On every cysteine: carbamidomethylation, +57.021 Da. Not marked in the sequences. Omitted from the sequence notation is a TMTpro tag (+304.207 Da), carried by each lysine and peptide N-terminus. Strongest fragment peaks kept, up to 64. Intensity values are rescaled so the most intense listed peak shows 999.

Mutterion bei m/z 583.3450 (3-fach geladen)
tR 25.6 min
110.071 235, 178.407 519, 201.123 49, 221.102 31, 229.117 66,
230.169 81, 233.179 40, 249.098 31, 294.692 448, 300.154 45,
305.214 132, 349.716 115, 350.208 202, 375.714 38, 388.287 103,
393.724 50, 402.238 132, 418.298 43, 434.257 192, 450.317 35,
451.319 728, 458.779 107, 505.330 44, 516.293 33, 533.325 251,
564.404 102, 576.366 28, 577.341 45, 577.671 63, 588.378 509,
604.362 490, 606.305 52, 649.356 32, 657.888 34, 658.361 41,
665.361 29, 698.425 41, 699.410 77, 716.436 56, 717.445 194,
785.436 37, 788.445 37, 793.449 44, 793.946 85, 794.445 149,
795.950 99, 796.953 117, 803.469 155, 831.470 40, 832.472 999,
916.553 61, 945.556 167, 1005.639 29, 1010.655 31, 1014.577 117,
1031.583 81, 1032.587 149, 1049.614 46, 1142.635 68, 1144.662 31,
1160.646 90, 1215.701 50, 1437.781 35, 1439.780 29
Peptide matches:
- EVALDLSQHK, probability 0.99
Matched intensity: 75%
From protein: Sulfhydryl oxidase 1 (QSOX1, O00391)
Protein positions: 202-211
Fragment ions: 832.472 b(5); 451.319 y(1); 588.378 y(2); 604.362 b(3); 294.692 y(2) 2+; 533.325 b(2); 110.071 Imm-H; 350.208 y(3)-NH3 2+; 717.445 b(4); 434.257 b(1); 945.556 b(6); 803.469 y(4); 1032.587 b(7); 305.214 tag ion; 402.238 y(4) 2+; 1014.577 b(7)-H2O; 458.779 y(5) 2+; 1160.646 b(8); 1031.583 y(6); 699.410 y(3)-NH3; 1142.635 b(8)-H2O; 229.117 LD internal; 577.671 parent-NH3 3+; 916.553 y(5); 716.436 y(3); 393.724 y(4)-NH3 2+; 1215.701 y(8); 201.123 LS internal; 577.341 parent-H2O 3+; 300.154 ALD internal; 505.330 a(2); 698.425 y(3)-H2O; 657.888 y(9) 2+; 516.293 y(6) 2+; 649.356 b(9) 2+; 1144.662 y(7); 576.366 a(3)

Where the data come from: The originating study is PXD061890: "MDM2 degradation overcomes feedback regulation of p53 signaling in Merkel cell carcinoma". Source organism: Homo sapiens. Proteins were cut into peptides with trypsin. Run on Orbitrap Fusion Lumos, fragmented with HCD.